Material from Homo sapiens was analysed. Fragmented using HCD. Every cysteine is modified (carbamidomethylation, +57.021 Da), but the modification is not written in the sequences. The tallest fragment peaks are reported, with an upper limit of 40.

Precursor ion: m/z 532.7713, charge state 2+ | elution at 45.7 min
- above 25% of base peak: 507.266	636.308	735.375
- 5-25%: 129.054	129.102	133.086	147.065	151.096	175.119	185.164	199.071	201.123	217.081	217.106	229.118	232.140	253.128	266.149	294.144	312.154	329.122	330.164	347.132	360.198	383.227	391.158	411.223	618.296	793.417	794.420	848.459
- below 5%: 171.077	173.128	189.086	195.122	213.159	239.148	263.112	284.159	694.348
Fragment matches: 173.128 = internal SL-CO, 175.119 = y1, 185.164 = internal LV-CO, 189.086 = a2, 199.071 = b2-H2O, 201.123 = internal SL, 213.159 = internal LV, 217.081 = b2, 229.118 = internal VE, 232.140 = y2, 312.154 = b3-H2O, 330.164 = b3, 360.198 = y3, 411.223 = b4-H2O, 507.266 = y4, 618.296 = y5-H2O, 636.308 = y5, 735.375 = y6, 848.459 = y7
Putative peptide: ESLVEFQGR (high)
Modified residues: none
Molecular formula: C46H73N13O16
Theoretical neutral mass: 1063.5298 Da
Precursor mass error: -1.7 ppm
Intensity explained: 73%
Source protein: Matrilin-4 (MATN4, O95460)
Position in protein: 584-592
Taxon: Homo sapiens
Neutral mass: 1063.528 Da
Order not fixed by the main ion series: E1-S2